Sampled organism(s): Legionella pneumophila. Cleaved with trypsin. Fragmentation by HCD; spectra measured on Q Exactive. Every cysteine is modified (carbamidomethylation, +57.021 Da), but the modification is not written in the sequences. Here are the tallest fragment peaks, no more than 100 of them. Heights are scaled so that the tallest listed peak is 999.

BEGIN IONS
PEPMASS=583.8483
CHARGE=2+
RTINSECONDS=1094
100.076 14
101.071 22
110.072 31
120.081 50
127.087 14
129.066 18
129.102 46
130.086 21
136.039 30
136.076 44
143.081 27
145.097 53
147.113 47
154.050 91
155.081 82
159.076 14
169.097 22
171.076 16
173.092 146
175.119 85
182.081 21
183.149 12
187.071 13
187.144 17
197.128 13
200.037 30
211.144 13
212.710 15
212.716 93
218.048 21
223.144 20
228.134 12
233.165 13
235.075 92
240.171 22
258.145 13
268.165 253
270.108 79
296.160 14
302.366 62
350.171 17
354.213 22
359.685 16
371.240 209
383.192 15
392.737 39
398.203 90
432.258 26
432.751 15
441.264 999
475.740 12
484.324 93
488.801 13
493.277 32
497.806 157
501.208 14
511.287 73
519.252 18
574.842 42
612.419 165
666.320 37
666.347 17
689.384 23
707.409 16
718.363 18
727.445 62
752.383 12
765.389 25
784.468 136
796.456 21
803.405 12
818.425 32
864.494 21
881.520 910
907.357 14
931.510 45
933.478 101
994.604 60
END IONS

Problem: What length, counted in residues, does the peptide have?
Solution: It contains 11 residues.

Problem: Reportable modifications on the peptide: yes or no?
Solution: No, none to report.

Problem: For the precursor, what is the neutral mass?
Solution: Evaluating 2 × (m/z − 1.00728) gives 1165.682 Da.

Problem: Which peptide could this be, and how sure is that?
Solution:
1) ATLPGDKIPVR (0.99)

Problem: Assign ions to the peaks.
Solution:
- 145.097: a(2)
- 155.081: b(2)-H2O
- 173.092: b(2)
- 175.119: y(1)
- 183.149: int(LP-CO)
- 197.128: int(PV)
- 211.144: int(LP)
- 268.165: b(3)-H2O
- 270.108: int(PGD)
- 354.213: y(3)-NH3
- 371.240: y(3)
- 383.192: int(LPGD)
- 392.737: y(7)++
- 398.203: int(PGDK)
- 432.258: y(8)-H2O++
- 432.751: y(8)-NH3++
- 441.264: y(8)++
- 484.324: y(4)
- 488.801: y(9)-H2O++
- 497.806: y(9)++
- 511.287: int(PGDKI)
- 574.842: parent-H2O++
- 612.419: y(5)
- 666.347: b(7)-NH3
- 727.445: y(6)
- 784.468: y(7)
- 796.456: b(8)
- 864.494: y(8)-NH3
- 881.520: y(8)
- 994.604: y(9)